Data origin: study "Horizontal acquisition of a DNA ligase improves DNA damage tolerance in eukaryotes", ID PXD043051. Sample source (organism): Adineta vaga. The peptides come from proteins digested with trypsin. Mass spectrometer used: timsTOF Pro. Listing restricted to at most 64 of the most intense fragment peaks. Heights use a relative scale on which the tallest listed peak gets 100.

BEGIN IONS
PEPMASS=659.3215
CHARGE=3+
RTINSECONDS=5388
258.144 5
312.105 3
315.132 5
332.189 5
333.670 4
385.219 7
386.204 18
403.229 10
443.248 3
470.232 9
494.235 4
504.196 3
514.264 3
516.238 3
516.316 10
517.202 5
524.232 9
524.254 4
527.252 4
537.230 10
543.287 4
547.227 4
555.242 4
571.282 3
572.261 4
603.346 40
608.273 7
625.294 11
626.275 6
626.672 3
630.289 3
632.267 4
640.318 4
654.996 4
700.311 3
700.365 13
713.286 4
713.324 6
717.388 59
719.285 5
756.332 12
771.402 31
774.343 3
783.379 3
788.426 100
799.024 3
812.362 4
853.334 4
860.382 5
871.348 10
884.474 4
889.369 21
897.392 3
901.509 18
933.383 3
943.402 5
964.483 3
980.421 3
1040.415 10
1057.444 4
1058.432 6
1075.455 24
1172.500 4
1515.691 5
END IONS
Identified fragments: 403.229: y3; 516.316: y4; 603.346: y5; 717.388: y6; 788.426: y7; 901.509: y8; 640.318: y17^3; 572.261: b6; 774.343: b8; 889.369: b9; 1075.455: b10; 258.144: y2-17; 385.219: y3-18; 386.204: y3-17; 700.365: y6-17; 771.402: y7-17; 884.474: y8-17; 555.242: b6-17; 625.294: b7-18; 626.275: b7-17; 756.332: b8-18; 1057.444: b10-18; 1058.432: b10-17; 315.132: internal NEA
Best hit: GTGLNEAMDWLANSLQQK
Chance of being right: 99%
Modifications: none; Precursor mass error: -2.2 ppm; Explained intensity: 69%; Cleavages seen: 10 of 17; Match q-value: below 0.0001; Neutral mass: 1974.943 Da; Residues whose order the peaks leave open: T2-E6, A7-M8, Q16-K18